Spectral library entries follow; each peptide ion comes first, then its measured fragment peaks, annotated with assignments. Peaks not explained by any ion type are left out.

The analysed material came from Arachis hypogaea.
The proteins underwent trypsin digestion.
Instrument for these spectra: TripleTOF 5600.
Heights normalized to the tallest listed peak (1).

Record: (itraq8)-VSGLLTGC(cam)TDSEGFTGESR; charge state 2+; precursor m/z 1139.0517
	262.1501|0.020 y2
	305.2088|0.020 tag ion
	376.2833|0.014 a1
	404.2743|0.066 b1
	491.3095|0.016 b2
	548.3339|0.016 b3
	633.4234|0.014 a4
	661.4161|0.025 b4
	753.3384|0.015 y7
	774.4892|0.019 b5
	969.4282|0.040 y9
	1308.6681|0.021 b10
	1402.5587|0.014 y13
	2277.0957|1.000 parent
Probability: 99%

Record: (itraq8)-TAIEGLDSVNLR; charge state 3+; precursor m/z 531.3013
	175.1204|0.369 y1
	305.2141|0.211 tag ion
	402.2447|0.158 y3
	406.2590|0.519 b1
	459.2872|0.203 b2-H2O
	477.2940|1.000 b2
	501.3207|0.205 y4
	588.3446|0.344 y5
	703.3716|0.469 y6
	719.4333|0.203 b4
Probability: 99%